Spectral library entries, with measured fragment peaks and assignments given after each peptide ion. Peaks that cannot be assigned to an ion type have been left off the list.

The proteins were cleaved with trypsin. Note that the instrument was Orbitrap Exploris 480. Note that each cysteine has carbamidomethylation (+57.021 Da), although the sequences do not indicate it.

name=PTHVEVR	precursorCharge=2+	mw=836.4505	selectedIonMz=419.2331
Peak m/z | rel. int. | ion
110.071 | 83 | H immonium
171.113 | 13 | a2
175.119 | 45 | y1
256.178 | 5 | y2-H2O
274.188 | 16 | y2
403.230 | 13 | y3
502.295 | 32 | y4
639.356 | 100 | y5
740.404 | 57 | y6
END
Match probability: 99%

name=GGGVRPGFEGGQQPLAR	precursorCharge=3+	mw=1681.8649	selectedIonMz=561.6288
Peak m/z | rel. int. | ion
112.087 | 3 | R-NH3 immonium
115.050 | 7 | b2
120.081 | 9 | F immonium
155.081 | 3 | internal PG
175.119 | 20 | y1
183.149 | 8 | internal PL-CO
186.087 | 4 | internal GQ
211.145 | 2 | internal PL
229.130 | 3 | y2-NH3
243.109 | 5 | internal GGQ
246.157 | 7 | y2
282.182 | 2 | internal PLA
302.151 | 2 | internal PGF
359.240 | 7 | y3
399.247 | 2 | a5
427.241 | 18 | b5
431.193 | 3 | internal PGFE
439.267 | 5 | y4-NH3
456.293 | 100 | y4
567.325 | 12 | y5-NH3
581.315 | 6 | b7
584.351 | 29 | y5
695.384 | 4 | y6-NH3
700.389 | 24 | a8
712.410 | 8 | y6
728.383 | 25 | b8
752.404 | 3 | y7-NH3
769.431 | 9 | y7
826.452 | 27 | y8
829.434 | 15 | a9
857.426 | 34 | b9
886.453 | 4 | a10
896.438 | 3 | b10-H2O
914.448 | 22 | b10
943.475 | 6 | a11
953.459 | 4 | b11-H2O
955.495 | 5 | y9
971.468 | 29 | b11
1071.531 | 11 | a12
1099.527 | 20 | b12
1199.590 | 6 | a13
1227.584 | 7 | b13
1395.715 | 5 | y13-NH3
1412.738 | 8 | y13
1551.806 | 5 | y15-NH3
1568.826 | 12 | y15
END
Match probability: 99%